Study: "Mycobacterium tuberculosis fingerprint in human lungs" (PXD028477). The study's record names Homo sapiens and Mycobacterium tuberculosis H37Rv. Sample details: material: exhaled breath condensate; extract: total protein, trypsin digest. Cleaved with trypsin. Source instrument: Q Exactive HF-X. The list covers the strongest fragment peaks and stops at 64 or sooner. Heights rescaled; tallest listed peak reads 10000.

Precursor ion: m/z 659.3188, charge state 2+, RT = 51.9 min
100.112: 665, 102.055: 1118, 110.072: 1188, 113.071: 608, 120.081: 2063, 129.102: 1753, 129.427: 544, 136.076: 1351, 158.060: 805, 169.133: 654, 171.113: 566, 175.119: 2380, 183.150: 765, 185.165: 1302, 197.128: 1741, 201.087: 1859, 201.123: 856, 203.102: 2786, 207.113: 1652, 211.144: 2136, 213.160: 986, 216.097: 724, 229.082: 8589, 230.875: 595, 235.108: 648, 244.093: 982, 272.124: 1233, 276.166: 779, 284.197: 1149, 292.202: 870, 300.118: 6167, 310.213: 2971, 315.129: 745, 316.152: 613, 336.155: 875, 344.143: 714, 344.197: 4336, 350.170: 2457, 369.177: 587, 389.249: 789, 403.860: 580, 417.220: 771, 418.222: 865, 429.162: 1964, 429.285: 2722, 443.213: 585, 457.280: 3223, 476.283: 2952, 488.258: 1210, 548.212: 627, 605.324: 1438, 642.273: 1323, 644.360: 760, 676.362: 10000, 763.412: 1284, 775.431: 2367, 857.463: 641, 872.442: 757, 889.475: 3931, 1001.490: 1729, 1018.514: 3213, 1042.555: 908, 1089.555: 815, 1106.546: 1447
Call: [+27.9949]-EAAENVAESLTR
Estimated confidence: 90%
Next best: none found
PTMs: formylation on the N-terminus | Formula: C53H88N16O23 | Calculated mass: 1316.6208 Da | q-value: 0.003 | Protein match: Single-stranded DNA-binding protein (ssb, P9WGD5) | Residues: 62-73 | Species: Mycobacterium tuberculosis | Order not shown by the fragments: E1-A2
What each peak is: 175.12: y_1 | 276.17: y_2 | 389.25: y_3 | 476.28: y_4 | 605.32: y_5 | 676.36: y_6 | 775.43: y_7 | 889.48: y_8 | 1018.51: y_9 | 1089.56: y_10 | 229.08: b_2 | 300.12: b_3 | 429.16: b_4 | 642.27: b_6 | 872.44: y_8-NH3 | 1001.49: y_9-NH3 | 201.09: a_2 | 272.12: a_3 | 171.11: VA internal | 201.12: SL internal | 216.10: EN-CO internal | 244.09: EN internal | 315.13: AEN internal | 102.06: immonium E